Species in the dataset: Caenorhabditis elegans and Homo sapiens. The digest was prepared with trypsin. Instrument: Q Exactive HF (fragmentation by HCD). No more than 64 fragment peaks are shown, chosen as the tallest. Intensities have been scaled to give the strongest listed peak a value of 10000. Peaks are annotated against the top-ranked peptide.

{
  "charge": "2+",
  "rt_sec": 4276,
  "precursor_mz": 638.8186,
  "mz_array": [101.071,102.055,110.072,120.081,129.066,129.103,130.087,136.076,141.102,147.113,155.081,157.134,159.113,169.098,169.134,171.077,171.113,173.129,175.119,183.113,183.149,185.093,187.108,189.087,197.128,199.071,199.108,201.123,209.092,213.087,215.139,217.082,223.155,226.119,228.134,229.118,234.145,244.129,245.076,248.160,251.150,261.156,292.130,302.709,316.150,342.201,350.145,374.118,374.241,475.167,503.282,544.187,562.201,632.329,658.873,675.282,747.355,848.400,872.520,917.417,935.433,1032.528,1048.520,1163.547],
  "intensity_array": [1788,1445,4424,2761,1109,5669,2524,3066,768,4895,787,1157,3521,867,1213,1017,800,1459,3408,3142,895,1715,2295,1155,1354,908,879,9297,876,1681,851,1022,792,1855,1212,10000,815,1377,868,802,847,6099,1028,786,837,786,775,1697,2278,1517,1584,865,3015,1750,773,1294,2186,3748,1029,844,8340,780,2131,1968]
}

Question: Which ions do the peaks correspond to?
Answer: 147.11 [y1 +K]; 261.16 [y2 +N]; 374.24 [y3 +I]; 503.28 [y4 +E]; 632.33 [y5 +E]; 747.36 [y6 +D]; 848.40 [y7 +T]; 935.43 [y8 +S]; 1048.52 [y9 +I]; 1163.55 [y10 +D]; 229.12 [b2 +LD]; 342.20 [b3 +I]; 129.10 [y1-H2O]; 130.09 [y1-NH3]; 244.13 [y2-NH3]; 917.42 [y8-H2O]; 201.12 [a2]; 171.08 [int. ST-H2O]; 189.09 [int. ST]; 199.07 [int. TD-H2O]; 217.08 [int. TD]; 228.13 [int. IN]; 245.08 [int. DE]; 316.15 [int. DIS]; 374.12 [int. DEE]; 475.17 [int. TDEE]; 102.06 [immonium E]

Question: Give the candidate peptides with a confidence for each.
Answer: {"LDISTDEEINK": "99%"}

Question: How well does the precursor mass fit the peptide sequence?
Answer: The theoretical value, m/z 638.8170, yields a relative error of +2.5 ppm.

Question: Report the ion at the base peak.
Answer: m/z: 229.118 | Ion: b2 | Description: the first 2 residues (LD), charge 1+